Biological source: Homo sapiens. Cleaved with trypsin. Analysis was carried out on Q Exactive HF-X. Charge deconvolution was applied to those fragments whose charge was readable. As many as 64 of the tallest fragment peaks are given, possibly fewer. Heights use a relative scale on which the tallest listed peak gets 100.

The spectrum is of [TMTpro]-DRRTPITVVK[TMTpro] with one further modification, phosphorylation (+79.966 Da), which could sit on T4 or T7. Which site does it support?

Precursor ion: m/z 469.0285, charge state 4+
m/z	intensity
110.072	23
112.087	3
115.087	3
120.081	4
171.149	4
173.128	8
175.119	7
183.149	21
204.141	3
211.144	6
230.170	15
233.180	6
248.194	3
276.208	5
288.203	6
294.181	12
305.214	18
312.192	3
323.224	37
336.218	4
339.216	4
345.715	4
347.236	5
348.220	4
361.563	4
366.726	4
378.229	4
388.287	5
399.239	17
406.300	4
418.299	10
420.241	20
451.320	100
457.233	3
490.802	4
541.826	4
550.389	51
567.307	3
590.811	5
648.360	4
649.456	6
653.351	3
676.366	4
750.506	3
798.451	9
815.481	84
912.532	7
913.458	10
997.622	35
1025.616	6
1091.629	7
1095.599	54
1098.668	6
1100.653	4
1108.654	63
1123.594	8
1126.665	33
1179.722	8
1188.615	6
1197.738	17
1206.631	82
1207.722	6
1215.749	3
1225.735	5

Putting the modification on T4 matches b4^2+ at 457.233, b4 at 913.458 and b6 at 1123.594; putting it on T7 does not. The peptide is [TMTpro]-DRRT[Phospho]PITVVK[TMTpro], with the modification on T4.

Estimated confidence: 99%
Peak annotations: 451.320 (y1), 550.389 (y2), 649.456 (y3), 750.506 (y4), 420.241 (b1), 366.726 (b3^2+), 913.458 (b4), 457.233 (b4^2+), 1123.594 (b6), 815.481 (b4-H3PO4), 912.532 (b5-H3PO4), 1025.616 (b6-H3PO4), 1126.665 (b7-H3PO4), 1206.631 (b7-H2O), 1225.735 (b8-H3PO4), 653.351 (b8-H2O^2+), 1095.599 (a6), 183.149 (int. PI-CO), 211.144 (int. PI), 294.181 (int. PIT-H2O), 312.192 (int. PIT), 112.087 (R-NH3 immonium), 305.214 (intact tag)